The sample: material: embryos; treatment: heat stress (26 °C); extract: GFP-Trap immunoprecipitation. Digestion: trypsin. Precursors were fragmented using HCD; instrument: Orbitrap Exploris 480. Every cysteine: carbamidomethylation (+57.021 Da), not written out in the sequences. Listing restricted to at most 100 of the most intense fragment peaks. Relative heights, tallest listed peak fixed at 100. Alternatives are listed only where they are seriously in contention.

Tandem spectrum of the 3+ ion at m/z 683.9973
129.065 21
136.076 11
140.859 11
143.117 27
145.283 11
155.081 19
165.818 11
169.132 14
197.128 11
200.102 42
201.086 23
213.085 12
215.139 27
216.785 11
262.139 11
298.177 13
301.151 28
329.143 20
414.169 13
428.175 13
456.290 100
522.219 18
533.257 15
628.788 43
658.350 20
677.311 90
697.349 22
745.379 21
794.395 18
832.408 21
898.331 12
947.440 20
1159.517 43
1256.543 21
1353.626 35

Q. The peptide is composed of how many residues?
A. Peptide length = 21 residues.

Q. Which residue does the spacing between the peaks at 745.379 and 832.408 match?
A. A difference of 87.029 is observed; it matches serine (S), residue mass 87.032.

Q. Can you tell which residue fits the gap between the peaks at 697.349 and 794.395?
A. Difference 97.046, in line with proline (P) (residue mass 97.053).

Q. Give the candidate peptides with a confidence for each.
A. GAAEPVTAPPPDDSSSDPLAR
Match probability: 0.99

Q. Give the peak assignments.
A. 129.065 b2+, 169.132 PV-CO internal, 197.128 PV internal, 200.102 b3+, 201.086 AE internal, 213.085 PD internal, 298.177 PVT internal, 301.151 a4+, 329.143 b4+, 456.290 y4+, 522.219 PPPDD internal, 628.788 y12++, 658.350 y6+, 677.311 y13++, 697.349 b8+, 745.379 y7+, 794.395 b9+, 832.408 y8+, 947.440 y9+, 1159.517 y11+, 1353.626 y13+

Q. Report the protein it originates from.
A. Hepatocyte growth factor-regulated tyrosine kinase substrate (hgrs-1, Q17796), residues 298 to 318.

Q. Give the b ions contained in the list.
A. b2, b3, b4, b8 and b9.